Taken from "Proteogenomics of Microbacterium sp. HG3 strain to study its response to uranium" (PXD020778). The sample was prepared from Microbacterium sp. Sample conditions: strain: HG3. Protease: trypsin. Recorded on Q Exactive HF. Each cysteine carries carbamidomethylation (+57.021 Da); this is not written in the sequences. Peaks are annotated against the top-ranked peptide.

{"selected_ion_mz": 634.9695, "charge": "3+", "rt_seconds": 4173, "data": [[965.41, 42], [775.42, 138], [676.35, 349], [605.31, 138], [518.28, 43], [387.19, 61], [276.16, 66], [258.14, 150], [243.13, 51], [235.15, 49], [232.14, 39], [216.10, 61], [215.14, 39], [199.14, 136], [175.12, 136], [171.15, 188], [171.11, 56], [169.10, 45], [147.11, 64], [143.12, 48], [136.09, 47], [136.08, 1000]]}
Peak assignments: Imm-Y 136.08, y6 676.35, a2 171.15, y2-H2O 258.14, y7 775.42, y5 605.31, b2 199.14, y2 276.16, y1 147.11, y3-H2O 387.19, SQ internal 216.10, VA internal 171.11, LE internal 243.13, VA-CO internal 143.12, y4 518.28, LE-CO internal 215.14
Candidate peptides:
#1 VVSQSDYDAYVASLEEK (prob. 99%)
Modifications: none | Elemental formula: C83H127N19O32 | Calculated mass: 1901.8895 Da | Mass error: -1.5 ppm | Share of listed intensity explained: 88% | Backbone bonds with an ion: 7 of 16